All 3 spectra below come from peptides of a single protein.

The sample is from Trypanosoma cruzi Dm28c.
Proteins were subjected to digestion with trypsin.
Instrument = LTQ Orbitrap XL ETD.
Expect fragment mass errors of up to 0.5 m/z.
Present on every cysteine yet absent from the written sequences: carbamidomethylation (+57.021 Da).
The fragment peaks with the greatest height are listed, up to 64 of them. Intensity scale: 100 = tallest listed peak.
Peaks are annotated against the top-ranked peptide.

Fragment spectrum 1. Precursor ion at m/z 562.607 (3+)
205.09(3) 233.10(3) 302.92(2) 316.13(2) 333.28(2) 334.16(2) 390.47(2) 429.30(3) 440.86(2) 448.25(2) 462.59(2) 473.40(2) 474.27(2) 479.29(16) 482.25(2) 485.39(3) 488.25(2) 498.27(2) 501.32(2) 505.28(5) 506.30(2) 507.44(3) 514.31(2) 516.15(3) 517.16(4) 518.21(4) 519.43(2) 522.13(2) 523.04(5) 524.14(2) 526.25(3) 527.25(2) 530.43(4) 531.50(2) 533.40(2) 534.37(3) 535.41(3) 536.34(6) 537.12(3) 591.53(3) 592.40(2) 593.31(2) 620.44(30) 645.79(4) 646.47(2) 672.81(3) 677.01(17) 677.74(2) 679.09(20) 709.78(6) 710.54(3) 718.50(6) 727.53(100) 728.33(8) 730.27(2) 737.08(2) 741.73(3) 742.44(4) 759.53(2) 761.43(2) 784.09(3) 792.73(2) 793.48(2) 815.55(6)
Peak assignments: 727.53 y13++ | 620.44 y11++ | 677.01 y12++ | 479.29 y13-H2O+++ | 233.10 b2 | 205.09 a2 | 429.30 b4-H2O | 448.25 y7++
Best candidate: TMTLGSTVDDFKQDK [99%]

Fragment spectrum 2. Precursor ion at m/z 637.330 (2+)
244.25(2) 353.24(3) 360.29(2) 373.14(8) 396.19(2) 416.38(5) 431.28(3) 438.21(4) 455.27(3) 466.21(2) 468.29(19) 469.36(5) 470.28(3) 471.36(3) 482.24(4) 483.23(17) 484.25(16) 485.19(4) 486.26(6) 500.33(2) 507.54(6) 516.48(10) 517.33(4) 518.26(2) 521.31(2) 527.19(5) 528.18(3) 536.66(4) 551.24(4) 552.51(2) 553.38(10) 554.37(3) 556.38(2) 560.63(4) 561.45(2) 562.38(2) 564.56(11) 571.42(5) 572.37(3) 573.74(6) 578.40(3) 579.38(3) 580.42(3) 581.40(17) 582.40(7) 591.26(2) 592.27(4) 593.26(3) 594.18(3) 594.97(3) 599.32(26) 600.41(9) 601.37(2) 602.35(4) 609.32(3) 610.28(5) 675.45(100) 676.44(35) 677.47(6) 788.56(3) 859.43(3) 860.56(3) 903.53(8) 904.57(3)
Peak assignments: 675.45 y6 | 676.44 y6 13C | 599.32 b5 | 468.29 b4-H2O | 581.40 b5-H2O | 516.48 y9++ | 600.41 b5 13C | 903.53 y8 | 486.26 b4 | 431.28 y4 | 578.40 y5 | 788.56 y7 | 904.57 y8 13C | 353.24 b3-H2O | 360.29 y3
Best candidate: ELQDIPFANAR [99%]

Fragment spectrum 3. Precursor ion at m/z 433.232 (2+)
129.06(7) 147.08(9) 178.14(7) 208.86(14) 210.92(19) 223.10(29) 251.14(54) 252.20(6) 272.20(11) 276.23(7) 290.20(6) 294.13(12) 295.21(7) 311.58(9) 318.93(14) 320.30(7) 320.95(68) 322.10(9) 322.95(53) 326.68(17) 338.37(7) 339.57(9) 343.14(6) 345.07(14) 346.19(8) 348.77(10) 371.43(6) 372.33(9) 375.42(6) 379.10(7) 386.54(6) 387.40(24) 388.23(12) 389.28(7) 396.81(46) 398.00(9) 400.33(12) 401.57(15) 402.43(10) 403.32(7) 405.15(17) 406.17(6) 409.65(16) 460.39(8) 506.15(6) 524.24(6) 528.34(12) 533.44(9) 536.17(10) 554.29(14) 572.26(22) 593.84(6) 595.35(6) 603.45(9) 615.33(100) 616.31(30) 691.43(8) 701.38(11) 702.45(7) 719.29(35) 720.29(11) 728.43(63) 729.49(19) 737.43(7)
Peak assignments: 615.33 y5 | 728.43 y6 | 251.14 b2 | 719.29 b6 | 616.31 y5 13C | 223.10 a2 | 572.26 b5 | 729.49 y6 13C | 554.29 b5-H2O | 528.34 y4 | 294.13 y2 | 701.38 b6-H2O | 720.29 b6 13C | 147.08 y1 | 691.43 a6 | 129.06 y1-H2O | 276.23 y2-H2O | 320.30 b3-H2O | 702.45 b6-H2O 13C
Best candidate: HLSSFFK [98%]

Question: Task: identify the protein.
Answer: D-isomer specific 2-hydroxyacid dehydrogenase-protein (TCDM_03590, V5B3E2).

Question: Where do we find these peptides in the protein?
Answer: HLSSFFK (24-30), TMTLGSTVDDFKQDK (31-45), ELQDIPFANAR (101-111).

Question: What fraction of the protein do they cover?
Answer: 10% of the sequence (33 out of 323 residues).